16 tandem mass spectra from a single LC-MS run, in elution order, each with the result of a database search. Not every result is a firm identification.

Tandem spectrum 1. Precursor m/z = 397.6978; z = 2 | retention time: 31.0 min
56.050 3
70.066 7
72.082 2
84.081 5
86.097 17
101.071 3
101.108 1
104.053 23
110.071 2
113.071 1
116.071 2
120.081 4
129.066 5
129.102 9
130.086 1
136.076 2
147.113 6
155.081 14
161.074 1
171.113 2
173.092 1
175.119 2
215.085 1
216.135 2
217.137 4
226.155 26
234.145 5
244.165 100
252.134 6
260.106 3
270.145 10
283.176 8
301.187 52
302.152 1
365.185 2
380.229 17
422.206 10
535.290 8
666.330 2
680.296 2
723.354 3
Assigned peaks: [(147.113, "y1"), (234.145, "y2"), (365.185, "y3"), (422.206, "y4"), (535.290, "y5"), (666.330, "y6"), (723.354, "y7"), (129.066, "b2"), (260.106, "b3"), (129.102, "y1-H2O"), (130.086, "y1-NH3"), (216.135, "y2-H2O"), (101.071, "a2"), (302.152, "internal GMI"), (84.081, "imm. K-NH3"), (86.097, "imm. L/I"), (101.108, "imm. K"), (104.053, "imm. M")]
Ranking: {"AGMIGMSK": 0.99}
Theoretical neutral mass: 793.3826 Da; Precursor neutral mass: 793.381 Da; Residues the ladder does not order: none

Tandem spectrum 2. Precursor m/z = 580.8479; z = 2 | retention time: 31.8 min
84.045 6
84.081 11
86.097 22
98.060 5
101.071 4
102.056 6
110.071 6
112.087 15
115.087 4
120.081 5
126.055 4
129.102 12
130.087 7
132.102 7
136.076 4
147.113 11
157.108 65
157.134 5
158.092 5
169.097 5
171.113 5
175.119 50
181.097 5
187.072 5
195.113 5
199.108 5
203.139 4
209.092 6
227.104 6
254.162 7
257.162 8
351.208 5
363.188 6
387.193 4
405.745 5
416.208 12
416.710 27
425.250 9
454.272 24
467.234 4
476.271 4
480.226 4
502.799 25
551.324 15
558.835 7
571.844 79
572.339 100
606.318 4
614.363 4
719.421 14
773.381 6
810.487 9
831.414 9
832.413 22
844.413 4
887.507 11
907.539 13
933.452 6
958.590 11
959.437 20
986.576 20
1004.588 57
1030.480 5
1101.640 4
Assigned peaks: [(175.119, "y1"), (614.363, "y6"), (810.487, "y8"), (405.745, "y8++"), (907.539, "y9"), (454.272, "y9++"), (1004.588, "y10"), (502.799, "y10++"), (254.162, "b2"), (719.421, "b7"), (887.507, "b9"), (986.576, "b10"), (157.108, "y1-H2O"), (158.092, "y1-NH3"), (257.162, "y2-NH3"), (425.250, "y4-NH3"), (958.590, "a10"), (571.844, "p-H2O++"), (572.339, "p-NH3++"), (169.097, "internal PA"), (171.113, "internal VA"), (181.097, "internal TP-H2O"), (195.113, "internal PP"), (199.108, "internal TP"), (112.087, "imm. R-NH3")]
Ranking: {"RPPPVATPAVR": 0.99}
Theoretical neutral mass: 1159.6826 Da; Source protein: TonB-dependent receptor (EHO51_13195, A0A3G8MAR3); Precursor neutral mass: 1159.681 Da; Residues the ladder does not order: P4-V5, A6-T7, P8-A9

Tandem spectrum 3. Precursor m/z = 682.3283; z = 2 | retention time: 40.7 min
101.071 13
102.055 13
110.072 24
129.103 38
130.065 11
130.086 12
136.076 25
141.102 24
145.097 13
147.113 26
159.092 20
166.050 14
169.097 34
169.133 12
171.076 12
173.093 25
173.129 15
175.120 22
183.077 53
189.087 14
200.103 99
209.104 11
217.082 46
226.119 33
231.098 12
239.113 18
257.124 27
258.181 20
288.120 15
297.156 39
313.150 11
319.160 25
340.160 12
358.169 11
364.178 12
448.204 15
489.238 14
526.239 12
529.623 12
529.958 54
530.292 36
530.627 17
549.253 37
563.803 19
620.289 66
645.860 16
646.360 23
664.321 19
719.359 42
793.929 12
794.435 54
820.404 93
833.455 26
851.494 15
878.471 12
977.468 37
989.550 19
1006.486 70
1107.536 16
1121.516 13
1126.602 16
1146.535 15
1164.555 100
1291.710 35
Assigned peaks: [(147.113, "y1"), (319.160, "y3"), (448.204, "y4"), (549.253, "y5"), (620.289, "y6"), (719.359, "y7"), (820.404, "y8"), (1006.486, "y9"), (1107.536, "y10"), (1164.555, "y11"), (200.103, "b2"), (257.124, "b3"), (358.169, "b4"), (129.103, "y1-H2O"), (130.086, "y1-NH3"), (1146.535, "y11-H2O"), (183.077, "b2-NH3"), (239.113, "b3-H2O"), (340.160, "b4-H2O"), (526.239, "b5-H2O"), (145.097, "internal AT-CO"), (173.093, "internal AT"), (231.098, "internal TE"), (288.120, "internal TEG"), (101.071, "imm. Q"), (102.055, "imm. E"), (159.092, "imm. W")]
Ranking: {"AQGTWTVATEGDK": 0.99}
Theoretical neutral mass: 1362.6416 Da; Precursor neutral mass: 1362.642 Da; Residues the ladder does not order: A1-Q2, G11-D12

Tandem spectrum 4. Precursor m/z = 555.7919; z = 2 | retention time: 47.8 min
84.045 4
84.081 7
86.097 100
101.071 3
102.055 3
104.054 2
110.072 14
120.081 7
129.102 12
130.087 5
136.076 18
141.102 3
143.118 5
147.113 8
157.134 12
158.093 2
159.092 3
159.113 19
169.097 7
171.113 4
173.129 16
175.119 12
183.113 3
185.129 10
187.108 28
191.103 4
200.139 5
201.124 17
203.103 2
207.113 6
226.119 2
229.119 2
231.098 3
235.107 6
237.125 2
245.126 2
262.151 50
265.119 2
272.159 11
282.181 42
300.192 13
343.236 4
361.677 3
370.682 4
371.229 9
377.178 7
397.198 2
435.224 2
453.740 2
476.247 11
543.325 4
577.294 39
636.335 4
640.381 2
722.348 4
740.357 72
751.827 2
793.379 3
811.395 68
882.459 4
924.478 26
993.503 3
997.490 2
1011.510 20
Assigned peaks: [(175.119, "y1"), (262.151, "y2"), (377.178, "y3"), (476.247, "y4"), (577.294, "y5"), (740.357, "y6"), (370.682, "y6++"), (811.395, "y7"), (924.478, "y8"), (1011.510, "y9"), (187.108, "b2"), (300.192, "b3"), (371.229, "b4"), (158.093, "y1-NH3"), (245.126, "y2-NH3"), (722.348, "y6-H2O"), (361.677, "y6-H2O++"), (793.379, "y7-H2O"), (397.198, "y7-H2O++"), (453.740, "y8-H2O++"), (993.503, "y9-H2O"), (169.097, "b2-H2O"), (282.181, "b3-H2O"), (159.113, "a2"), (343.236, "a4"), (157.134, "internal LA-CO"), (173.129, "internal SL-CO"), (183.113, "internal SL-H2O"), (185.129, "internal LA"), (201.124, "internal SL"), (207.113, "internal AY-CO"), (235.107, "internal AY"), (237.125, "internal YT-CO"), (265.119, "internal YT"), (272.159, "internal SLA"), (435.224, "internal SLAY"), (86.097, "imm. L/I"), (136.076, "imm. Y")]
Ranking: {"VSLAYTVDSR": 0.99}
Theoretical neutral mass: 1109.5717 Da; Precursor neutral mass: 1109.569 Da; Residues the ladder does not order: none

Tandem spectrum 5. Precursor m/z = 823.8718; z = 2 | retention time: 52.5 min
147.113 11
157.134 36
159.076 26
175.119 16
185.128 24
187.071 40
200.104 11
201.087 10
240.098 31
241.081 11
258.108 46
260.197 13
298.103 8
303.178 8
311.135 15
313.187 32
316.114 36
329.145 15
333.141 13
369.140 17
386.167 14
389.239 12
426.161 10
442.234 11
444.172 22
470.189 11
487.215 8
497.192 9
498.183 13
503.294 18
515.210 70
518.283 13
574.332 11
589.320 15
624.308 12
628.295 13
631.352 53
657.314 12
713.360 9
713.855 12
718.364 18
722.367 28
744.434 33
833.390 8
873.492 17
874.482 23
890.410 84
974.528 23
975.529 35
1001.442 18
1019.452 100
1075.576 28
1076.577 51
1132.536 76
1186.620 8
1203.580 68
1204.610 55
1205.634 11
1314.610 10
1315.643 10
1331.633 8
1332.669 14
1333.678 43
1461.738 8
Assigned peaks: [(147.113, "y1"), (260.197, "y2"), (389.239, "y3"), (518.283, "y4"), (589.320, "y5"), (718.364, "y6"), (833.390, "y7"), (890.410, "y8"), (1019.452, "y9"), (1132.536, "y10"), (1203.580, "y11"), (1331.633, "y12"), (187.071, "b2"), (316.114, "b3"), (444.172, "b4"), (515.210, "b5"), (628.295, "b6"), (1001.442, "y9-H2O"), (1314.610, "y12-NH3"), (657.314, "y12-H2O++"), (298.103, "b3-H2O"), (426.161, "b4-H2O"), (498.183, "b5-NH3"), (159.076, "a2"), (487.215, "a5"), (200.104, "internal QA"), (201.087, "internal AE"), (240.098, "internal EQ-H2O"), (258.108, "internal EQ"), (311.135, "internal AEQ-H2O"), (329.145, "internal AEQ")]
Ranking: {"DAEQAIEGDEAEELK": 0.99}
Theoretical neutral mass: 1645.7319 Da; Precursor neutral mass: 1645.729 Da; Residues the ladder does not order: D1-A2
Another precursor seems to contribute: AIQEQTTELGASIQR [z=2] - y1 175.119, b2 185.128, y2 303.178, b3 313.187, y4 503.294, y5 574.332, y6 631.352, y7 744.434, y9 974.528, y10 1075.576, y12 1332.669

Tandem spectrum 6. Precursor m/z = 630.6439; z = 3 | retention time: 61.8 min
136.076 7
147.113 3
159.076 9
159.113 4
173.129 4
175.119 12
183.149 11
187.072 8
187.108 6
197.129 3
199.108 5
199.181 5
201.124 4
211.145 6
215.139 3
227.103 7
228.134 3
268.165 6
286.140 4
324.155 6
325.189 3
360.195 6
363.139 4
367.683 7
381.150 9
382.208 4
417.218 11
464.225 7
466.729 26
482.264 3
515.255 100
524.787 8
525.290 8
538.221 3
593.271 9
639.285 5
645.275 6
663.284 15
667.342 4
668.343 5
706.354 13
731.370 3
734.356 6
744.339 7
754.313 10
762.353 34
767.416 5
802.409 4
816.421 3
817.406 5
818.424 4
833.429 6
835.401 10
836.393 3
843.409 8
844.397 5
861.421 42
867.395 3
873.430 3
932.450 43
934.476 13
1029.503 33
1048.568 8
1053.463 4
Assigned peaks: [(175.119, "y1"), (464.225, "y4"), (593.271, "y5"), (706.354, "y6"), (835.401, "y7"), (932.450, "y8"), (466.729, "y8++"), (1029.503, "y9"), (515.255, "y9++"), (187.072, "b2"), (381.150, "b4"), (663.284, "b7"), (762.353, "b8"), (861.421, "b9"), (363.139, "b4-H2O"), (645.275, "b7-H2O"), (744.339, "b8-H2O"), (843.409, "b9-H2O"), (844.397, "b9-NH3"), (159.076, "a2"), (734.356, "a8"), (833.429, "a9"), (197.129, "internal VP"), (199.108, "internal PE-CO"), (227.103, "internal PE"), (324.155, "internal PPE"), (382.208, "internal PNAV")]
Ranking: {"EGGHPNAVVPPELEASMR": 0.99}
Theoretical neutral mass: 1888.9101 Da; Source protein: Cytochrome bd-I ubiquinol oxidase subunit CydA (EHO51_14210, A0A3G8M7P5); Precursor neutral mass: 1888.910 Da; Residues the ladder does not order: E1-G2, G3-H4, P5-A7, A15-M17

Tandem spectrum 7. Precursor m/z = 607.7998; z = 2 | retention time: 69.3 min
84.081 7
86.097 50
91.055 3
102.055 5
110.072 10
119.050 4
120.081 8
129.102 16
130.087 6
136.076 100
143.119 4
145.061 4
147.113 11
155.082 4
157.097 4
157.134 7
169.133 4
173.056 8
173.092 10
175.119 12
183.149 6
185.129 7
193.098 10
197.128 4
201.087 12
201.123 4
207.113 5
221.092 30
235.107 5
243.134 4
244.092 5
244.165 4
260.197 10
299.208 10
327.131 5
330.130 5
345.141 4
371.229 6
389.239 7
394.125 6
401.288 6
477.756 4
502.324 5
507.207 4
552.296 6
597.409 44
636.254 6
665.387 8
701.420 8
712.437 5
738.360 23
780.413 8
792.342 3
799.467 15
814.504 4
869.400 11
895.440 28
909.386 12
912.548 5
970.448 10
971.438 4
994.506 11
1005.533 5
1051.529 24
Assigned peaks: [(147.113, "y1"), (260.197, "y2"), (389.239, "y3"), (502.324, "y4"), (665.387, "y5"), (780.413, "y6"), (895.440, "y7"), (994.506, "y8"), (1051.529, "y9"), (221.092, "b2"), (129.102, "y1-H2O"), (130.087, "y1-NH3"), (371.229, "y3-H2O"), (193.098, "a2"), (157.097, "internal GV"), (243.134, "internal IE"), (330.130, "internal VDD"), (394.125, "internal DDY"), (507.207, "internal DDYI"), (84.081, "imm. K-NH3"), (86.097, "imm. L/I"), (102.055, "imm. E"), (136.076, "imm. Y")]
Ranking: {"YGVDDYIEIK": 0.99}
Theoretical neutral mass: 1213.5867 Da; Precursor neutral mass: 1213.585 Da; Residues the ladder does not order: none

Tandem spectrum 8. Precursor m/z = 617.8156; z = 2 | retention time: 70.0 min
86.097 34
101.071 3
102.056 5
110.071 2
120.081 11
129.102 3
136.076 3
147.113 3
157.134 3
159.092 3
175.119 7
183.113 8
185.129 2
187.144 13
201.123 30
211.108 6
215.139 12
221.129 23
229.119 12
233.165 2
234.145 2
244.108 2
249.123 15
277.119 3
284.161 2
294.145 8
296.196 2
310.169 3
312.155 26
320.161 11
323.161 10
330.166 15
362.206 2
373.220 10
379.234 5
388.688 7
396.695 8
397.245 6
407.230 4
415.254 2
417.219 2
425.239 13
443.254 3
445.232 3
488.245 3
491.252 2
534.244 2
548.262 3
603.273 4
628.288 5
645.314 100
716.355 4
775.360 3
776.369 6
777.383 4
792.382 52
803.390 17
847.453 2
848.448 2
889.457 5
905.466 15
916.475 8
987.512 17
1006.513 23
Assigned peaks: [(175.119, "y1"), (417.219, "y3"), (548.262, "y4"), (645.314, "y5"), (323.161, "y5++"), (792.382, "y6"), (396.695, "y6++"), (905.466, "y7"), (1006.513, "y8"), (229.119, "b2"), (330.166, "b3"), (443.254, "b4"), (628.288, "y5-NH3"), (775.360, "y6-NH3"), (211.108, "b2-H2O"), (312.155, "b3-H2O"), (425.239, "b4-H2O"), (102.056, "a1"), (201.123, "a2"), (415.254, "a4"), (187.144, "internal TL-CO"), (215.139, "internal TL"), (362.206, "internal TLF"), (86.097, "imm. L/I"), (101.071, "imm. Q"), (120.081, "imm. F")]
Ranking: {"EVTLFPMNQR": 0.99}
Theoretical neutral mass: 1233.6176 Da; Precursor neutral mass: 1233.617 Da; Residues the ladder does not order: E1-V2, N8-Q9

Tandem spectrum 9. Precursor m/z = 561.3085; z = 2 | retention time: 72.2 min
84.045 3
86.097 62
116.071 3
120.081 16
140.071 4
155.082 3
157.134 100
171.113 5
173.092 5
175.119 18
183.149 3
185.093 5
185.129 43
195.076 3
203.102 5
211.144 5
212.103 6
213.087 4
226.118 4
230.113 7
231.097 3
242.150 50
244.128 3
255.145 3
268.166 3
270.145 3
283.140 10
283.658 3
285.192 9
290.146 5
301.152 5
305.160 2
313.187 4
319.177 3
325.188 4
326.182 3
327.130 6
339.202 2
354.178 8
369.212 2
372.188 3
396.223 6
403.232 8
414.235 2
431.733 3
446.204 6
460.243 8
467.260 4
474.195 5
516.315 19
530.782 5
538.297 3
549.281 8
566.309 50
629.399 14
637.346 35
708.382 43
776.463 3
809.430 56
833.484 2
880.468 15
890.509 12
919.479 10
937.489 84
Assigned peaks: [(175.119, "y1"), (566.309, "y4"), (637.346, "y5"), (319.177, "y5++"), (708.382, "y6"), (809.430, "y7"), (880.468, "y8"), (937.489, "y9"), (185.129, "b2"), (242.150, "b3"), (313.187, "b4"), (414.235, "b5"), (305.160, "y2-NH3"), (549.281, "y4-NH3"), (431.733, "y8-H2O++"), (919.479, "y9-H2O"), (460.243, "y9-H2O++"), (396.223, "b5-H2O"), (467.260, "b6-H2O"), (538.297, "b7-H2O"), (157.134, "a2"), (285.192, "a4"), (155.082, "internal AT-H2O"), (171.113, "internal LG"), (173.092, "internal AT"), (212.103, "internal GAT-H2O"), (226.118, "internal ATA-H2O"), (230.113, "internal GAT"), (244.128, "internal ATA"), (301.152, "internal GATA"), (86.097, "imm. L/I"), (120.081, "imm. F")]
Ranking: {"ALGATAAPFFR": 0.99}
Theoretical neutral mass: 1120.6029 Da; Precursor neutral mass: 1120.602 Da; Residues the ladder does not order: A1-L2, P8-F10

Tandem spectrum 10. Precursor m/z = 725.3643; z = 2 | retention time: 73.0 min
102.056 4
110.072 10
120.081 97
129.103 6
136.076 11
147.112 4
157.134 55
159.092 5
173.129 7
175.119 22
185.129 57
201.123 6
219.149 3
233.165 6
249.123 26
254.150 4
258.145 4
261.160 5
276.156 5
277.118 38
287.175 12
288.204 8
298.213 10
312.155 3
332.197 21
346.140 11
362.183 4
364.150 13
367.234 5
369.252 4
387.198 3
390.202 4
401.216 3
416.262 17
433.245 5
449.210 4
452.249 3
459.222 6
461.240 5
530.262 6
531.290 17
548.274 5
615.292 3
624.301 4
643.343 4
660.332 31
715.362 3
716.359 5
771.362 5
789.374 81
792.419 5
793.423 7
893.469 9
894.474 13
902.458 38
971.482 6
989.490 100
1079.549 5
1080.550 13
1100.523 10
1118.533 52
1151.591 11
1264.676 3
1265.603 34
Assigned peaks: [(175.119, "y1"), (288.204, "y2"), (416.262, "y3"), (531.290, "y4"), (660.332, "y5"), (789.374, "y6"), (902.458, "y7"), (989.490, "y8"), (1118.533, "y9"), (1265.603, "y10"), (185.129, "b2"), (332.197, "b3"), (461.240, "b4"), (548.274, "b5"), (771.362, "y6-H2O"), (971.482, "y8-H2O"), (1100.523, "y9-H2O"), (624.301, "y10-H2O++"), (530.262, "b5-H2O"), (643.343, "b6-H2O"), (157.134, "a2"), (433.245, "a4"), (716.359, "p-H2O++"), (173.129, "internal SI-CO"), (201.123, "internal SI"), (233.165, "internal LF-CO"), (249.123, "internal FE-CO"), (261.160, "internal LF"), (277.118, "internal FE"), (346.140, "internal FES-H2O"), (364.150, "internal FES"), (390.202, "internal LFE"), (102.056, "imm. E"), (120.081, "imm. F")]
Ranking: {"ALFESIEEDQIR": 0.65, "ALFESIEEDQLR": 0.35}
These differ only by I and L, which have the same mass.
Precursor neutral mass: 1448.714 Da

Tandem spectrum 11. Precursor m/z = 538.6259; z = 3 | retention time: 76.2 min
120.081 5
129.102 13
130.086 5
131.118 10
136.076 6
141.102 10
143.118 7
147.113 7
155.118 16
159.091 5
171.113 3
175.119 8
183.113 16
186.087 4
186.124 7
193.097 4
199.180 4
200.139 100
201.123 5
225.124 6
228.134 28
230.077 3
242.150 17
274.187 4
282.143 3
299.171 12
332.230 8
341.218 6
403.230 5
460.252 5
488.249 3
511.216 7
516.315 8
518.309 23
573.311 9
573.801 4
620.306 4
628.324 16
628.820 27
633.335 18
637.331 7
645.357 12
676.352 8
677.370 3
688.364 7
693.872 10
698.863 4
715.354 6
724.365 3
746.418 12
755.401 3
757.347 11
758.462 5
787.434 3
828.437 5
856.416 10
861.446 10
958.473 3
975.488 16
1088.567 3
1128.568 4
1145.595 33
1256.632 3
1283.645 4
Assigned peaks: [(147.113, "y1"), (332.230, "y3"), (518.309, "y4"), (633.335, "y5"), (746.418, "y6"), (861.446, "y7"), (975.488, "y8"), (488.249, "y8++"), (1088.567, "y9"), (1145.595, "y10"), (637.331, "y11++"), (693.872, "y12++"), (228.134, "b2"), (341.218, "b3"), (129.102, "y1-H2O"), (130.086, "y1-NH3"), (1128.568, "y10-NH3"), (1256.632, "y11-NH3"), (628.324, "y11-H2O++"), (628.820, "y11-NH3++"), (200.139, "a2"), (143.118, "internal GL-CO"), (171.113, "internal GL"), (186.087, "internal QG"), (186.124, "internal GK"), (230.077, "internal ND"), (242.150, "internal IQ"), (299.171, "internal IQG"), (159.091, "imm. W")]
Ranking: {"NIIQGLNDIDWGKK": 0.99}
Theoretical neutral mass: 1612.8573 Da; Precursor neutral mass: 1612.856 Da; Residues the ladder does not order: N1-I2, G12-K13

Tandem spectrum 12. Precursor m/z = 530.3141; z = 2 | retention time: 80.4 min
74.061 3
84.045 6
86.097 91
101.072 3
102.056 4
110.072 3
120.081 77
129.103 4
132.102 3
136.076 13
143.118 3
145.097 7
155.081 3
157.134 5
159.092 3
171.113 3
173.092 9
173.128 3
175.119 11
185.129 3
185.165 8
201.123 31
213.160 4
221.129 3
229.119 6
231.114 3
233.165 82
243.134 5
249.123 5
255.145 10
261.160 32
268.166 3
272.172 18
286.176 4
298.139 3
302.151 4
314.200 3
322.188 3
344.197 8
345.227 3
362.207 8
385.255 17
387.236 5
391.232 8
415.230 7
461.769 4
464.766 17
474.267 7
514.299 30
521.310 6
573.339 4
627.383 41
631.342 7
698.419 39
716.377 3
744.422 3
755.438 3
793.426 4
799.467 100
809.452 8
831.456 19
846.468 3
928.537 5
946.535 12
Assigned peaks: [(175.119, "y1"), (272.172, "y2"), (385.255, "y3"), (514.299, "y4"), (627.383, "y5"), (698.419, "y6"), (799.467, "y7"), (946.535, "y8"), (261.160, "b2"), (362.207, "b3"), (255.145, "y2-NH3"), (391.232, "y7-H2O++"), (464.766, "y8-H2O++"), (344.197, "b3-H2O"), (415.230, "b4-H2O"), (233.165, "a2"), (521.310, "p-H2O++"), (145.097, "internal TA-CO"), (155.081, "internal TA-H2O"), (157.134, "internal AL-CO"), (173.092, "internal TA"), (185.129, "internal AL"), (221.129, "internal FT-CO"), (231.114, "internal FT-H2O"), (243.134, "internal LE"), (249.123, "internal FT"), (268.166, "internal TAL-H2O"), (286.176, "internal TAL"), (74.061, "imm. T"), (84.045, "imm. E-H2O"), (86.097, "imm. L/I"), (102.056, "imm. E"), (120.081, "imm. F")]
Ranking: {"LFTALEIPR": 0.99}
Theoretical neutral mass: 1058.6124 Da; Source protein: RNA 2',3'-cyclic phosphodiesterase (thpR, A0A3G8M4X6); Precursor neutral mass: 1058.614 Da; Residues the ladder does not order: none

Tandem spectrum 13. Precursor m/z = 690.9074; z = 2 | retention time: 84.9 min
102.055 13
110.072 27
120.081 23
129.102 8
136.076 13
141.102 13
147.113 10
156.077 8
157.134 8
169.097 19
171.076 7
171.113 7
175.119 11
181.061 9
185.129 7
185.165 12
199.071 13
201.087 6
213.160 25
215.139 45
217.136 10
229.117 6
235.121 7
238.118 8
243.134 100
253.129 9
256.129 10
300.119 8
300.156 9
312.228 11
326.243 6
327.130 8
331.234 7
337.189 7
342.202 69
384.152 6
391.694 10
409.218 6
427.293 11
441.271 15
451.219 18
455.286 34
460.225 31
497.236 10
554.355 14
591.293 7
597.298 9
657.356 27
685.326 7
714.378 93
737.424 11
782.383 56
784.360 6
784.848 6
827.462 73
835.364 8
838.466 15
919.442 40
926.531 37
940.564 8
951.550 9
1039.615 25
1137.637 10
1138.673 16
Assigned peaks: [(147.113, "y1"), (331.234, "y3"), (657.356, "y6"), (714.378, "y7"), (827.462, "y8"), (926.531, "y9"), (1039.615, "y10"), (1138.673, "y11"), (243.134, "b2"), (342.202, "b3"), (455.286, "b4"), (554.355, "b5"), (129.102, "y1-H2O"), (215.139, "a2"), (427.293, "a4"), (157.134, "internal IA-CO"), (171.113, "internal LG"), (185.129, "internal IA"), (185.165, "internal VL-CO"), (213.160, "internal VL"), (229.117, "internal EV"), (300.156, "internal DIA"), (312.228, "internal VLV"), (326.243, "internal LVL"), (327.130, "internal PND"), (384.152, "internal GPND"), (441.271, "internal EVLV"), (102.055, "imm. E")]
Ranking: {"LEVLVLGPNDIAK": 0.99}
Theoretical neutral mass: 1379.8024 Da; Precursor neutral mass: 1379.800 Da; Residues the ladder does not order: L1-E2, P8-D10, I11-A12

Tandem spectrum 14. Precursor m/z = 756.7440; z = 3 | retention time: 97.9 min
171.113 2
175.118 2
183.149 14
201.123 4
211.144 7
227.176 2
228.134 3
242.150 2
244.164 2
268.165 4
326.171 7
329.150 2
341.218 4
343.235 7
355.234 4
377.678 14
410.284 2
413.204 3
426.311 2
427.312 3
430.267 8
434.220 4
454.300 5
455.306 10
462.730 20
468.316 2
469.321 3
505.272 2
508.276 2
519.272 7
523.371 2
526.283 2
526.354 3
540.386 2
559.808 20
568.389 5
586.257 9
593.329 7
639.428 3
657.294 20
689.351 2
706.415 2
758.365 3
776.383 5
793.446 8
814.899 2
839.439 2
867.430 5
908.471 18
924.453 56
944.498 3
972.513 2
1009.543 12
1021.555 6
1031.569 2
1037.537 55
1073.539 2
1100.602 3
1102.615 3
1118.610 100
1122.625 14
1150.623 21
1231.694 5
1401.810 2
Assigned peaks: [(343.235, "y3"), (430.267, "y4"), (593.329, "y5"), (706.415, "y6"), (793.446, "y7"), (908.471, "y8"), (1021.555, "y9"), (1118.610, "y10"), (559.808, "y10++"), (1231.694, "y11"), (1401.810, "y13"), (586.257, "b5"), (657.294, "b6"), (329.150, "b6++"), (377.678, "b7++"), (867.430, "b8"), (434.220, "b8++"), (924.453, "b9"), (462.730, "b9++"), (1037.537, "b10"), (519.272, "b10++"), (1150.623, "b11"), (1100.602, "y10-H2O"), (839.439, "a8"), (1009.543, "a10"), (1122.625, "a11"), (171.113, "internal IG"), (183.149, "internal PI-CO"), (201.123, "internal SL"), (211.144, "internal PI"), (227.176, "internal LI"), (268.165, "internal PIG"), (326.171, "internal PID"), (413.204, "internal PIDS"), (689.351, "internal PIDSLY")]
Ranking: {"NRAEDAPIGLIPIDSLYSPVK": 0.99}
Theoretical neutral mass: 2267.2161 Da; Source protein: DNA-directed RNA polymerase subunit alpha (rpoA, A0ABX6EL25); Precursor neutral mass: 2267.210 Da; Residues the ladder does not order: N1-D5, P19-K21

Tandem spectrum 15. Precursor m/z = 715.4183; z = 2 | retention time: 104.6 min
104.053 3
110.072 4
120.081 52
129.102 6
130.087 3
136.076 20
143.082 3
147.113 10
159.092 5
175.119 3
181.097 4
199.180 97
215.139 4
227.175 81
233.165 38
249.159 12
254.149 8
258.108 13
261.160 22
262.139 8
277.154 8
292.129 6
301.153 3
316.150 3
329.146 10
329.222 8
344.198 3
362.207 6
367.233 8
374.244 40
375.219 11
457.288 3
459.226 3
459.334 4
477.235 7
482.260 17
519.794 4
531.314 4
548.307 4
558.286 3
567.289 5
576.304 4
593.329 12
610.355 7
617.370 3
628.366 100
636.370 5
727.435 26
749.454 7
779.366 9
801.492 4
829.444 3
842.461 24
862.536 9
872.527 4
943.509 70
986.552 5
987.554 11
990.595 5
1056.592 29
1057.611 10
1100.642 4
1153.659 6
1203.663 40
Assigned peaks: [(147.113, "y1"), (262.139, "y2"), (531.314, "y5"), (628.366, "y6"), (727.435, "y7"), (842.461, "y8"), (943.509, "y9"), (1056.592, "y10"), (1203.663, "y11"), (227.175, "b2"), (374.244, "b3"), (129.102, "y1-H2O"), (130.087, "y1-NH3"), (610.355, "y6-H2O"), (519.794, "y10-H2O++"), (593.329, "y11-H2O++"), (199.180, "a2"), (215.139, "internal LT"), (233.165, "internal IF-CO"), (254.149, "internal VPG"), (261.160, "internal IF"), (316.150, "internal TDV"), (344.198, "internal FLT-H2O"), (362.207, "internal FLT"), (367.233, "internal PGVL"), (477.235, "internal FLTD"), (482.260, "internal PGVLD"), (120.081, "imm. F")]
Ranking: {"LIFLTDVPGVLDK": 0.60, "LLFLTDVPGVLDK": 0.35}
These differ only by I and L, which have the same mass.
Precursor neutral mass: 1428.822 Da

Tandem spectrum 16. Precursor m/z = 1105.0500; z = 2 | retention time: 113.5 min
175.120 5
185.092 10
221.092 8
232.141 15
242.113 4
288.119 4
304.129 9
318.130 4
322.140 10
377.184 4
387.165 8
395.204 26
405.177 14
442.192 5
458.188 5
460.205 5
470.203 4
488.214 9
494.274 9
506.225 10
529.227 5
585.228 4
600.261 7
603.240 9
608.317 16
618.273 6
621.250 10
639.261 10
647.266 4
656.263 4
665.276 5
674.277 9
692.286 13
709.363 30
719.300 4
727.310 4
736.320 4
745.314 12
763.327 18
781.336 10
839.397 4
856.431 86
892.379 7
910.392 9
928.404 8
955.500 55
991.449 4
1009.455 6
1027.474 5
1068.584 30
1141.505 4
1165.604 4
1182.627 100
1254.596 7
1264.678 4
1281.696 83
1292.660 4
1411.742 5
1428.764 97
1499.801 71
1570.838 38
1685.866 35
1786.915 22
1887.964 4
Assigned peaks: [(175.120, "y1"), (232.141, "y2"), (395.204, "y3"), (494.274, "y4"), (608.317, "y5"), (709.363, "y6"), (856.431, "y7"), (955.500, "y8"), (1068.584, "y9"), (1182.627, "y10"), (1281.696, "y11"), (1428.764, "y12"), (1499.801, "y13"), (1570.838, "y14"), (1685.866, "y15"), (1786.915, "y16"), (1887.964, "y17"), (221.092, "b2"), (322.140, "b3"), (639.261, "b6"), (781.336, "b8"), (928.404, "b9"), (1027.474, "b10"), (1254.596, "b12"), (839.397, "y7-NH3"), (1165.604, "y10-NH3"), (1264.678, "y11-NH3"), (1411.742, "y12-NH3"), (304.129, "b3-H2O"), (405.177, "b4-H2O"), (506.225, "b5-H2O"), (621.250, "b6-H2O"), (692.286, "b7-H2O"), (763.327, "b8-H2O"), (910.392, "b9-H2O"), (1009.455, "b10-H2O"), (288.119, "internal TDA"), (318.130, "internal TTD"), (377.184, "internal NVY")]
Ranking: {"YGTTTDAAFVNLVFTNVYGR": 0.99}
Theoretical neutral mass: 2208.0851 Da; Source protein: DUF4214 domain-containing protein (EHO51_00090, A0A3G8M069); Precursor neutral mass: 2208.085 Da; Residues the ladder does not order: Y1-G2

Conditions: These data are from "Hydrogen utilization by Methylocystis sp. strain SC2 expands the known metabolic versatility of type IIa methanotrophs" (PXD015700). Material from Methylocystis hydrogenophila was analysed. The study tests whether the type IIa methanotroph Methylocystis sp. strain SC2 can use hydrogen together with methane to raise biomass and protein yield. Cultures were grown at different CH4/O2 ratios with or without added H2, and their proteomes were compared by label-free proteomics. The sample: strain: SC2; material: cells. Digested with trypsin. The peptides were measured on Q Exactive.